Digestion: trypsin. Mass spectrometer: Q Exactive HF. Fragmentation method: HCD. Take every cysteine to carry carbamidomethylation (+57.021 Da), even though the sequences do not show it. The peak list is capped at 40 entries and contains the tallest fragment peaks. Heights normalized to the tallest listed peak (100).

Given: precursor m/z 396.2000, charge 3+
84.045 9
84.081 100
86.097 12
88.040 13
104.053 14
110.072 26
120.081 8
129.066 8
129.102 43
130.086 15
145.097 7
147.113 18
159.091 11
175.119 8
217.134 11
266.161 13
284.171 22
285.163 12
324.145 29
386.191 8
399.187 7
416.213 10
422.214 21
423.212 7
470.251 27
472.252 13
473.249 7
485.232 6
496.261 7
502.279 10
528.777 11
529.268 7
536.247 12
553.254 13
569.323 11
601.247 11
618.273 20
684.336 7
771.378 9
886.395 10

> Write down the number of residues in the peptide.
10 residues in total.

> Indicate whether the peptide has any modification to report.
Nope.

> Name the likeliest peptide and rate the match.
  KATDSDVWHK: 99%

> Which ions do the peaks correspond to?
84.081 → imm. K-NH3
88.040 → imm. D
110.072 → imm. H
129.102 → y1-H2O
130.086 → y1-NH3
147.113 → y1
159.091 → imm. W
266.161 → y2-H2O
284.171 → y2
285.163 → y4^2
386.191 → y6^2
399.187 → b4-NH3
416.213 → b4
423.212 → internal VWH
470.251 → y3
485.232 → b5-H2O
569.323 → y4
601.247 → b6-NH3
618.273 → b6
771.378 → y6
886.395 → y7

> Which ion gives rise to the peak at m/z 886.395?
mz=886.395; ion=y7; description=the last 7 residues (DSDVWHK), charge 1+

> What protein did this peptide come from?
Titin (Ttn, A2ASS6), residues 15612 to 15621.

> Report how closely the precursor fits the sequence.
Calculated m/z: 396.1999; error: +0.3 ppm.

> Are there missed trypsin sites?
1 altogether: after K1.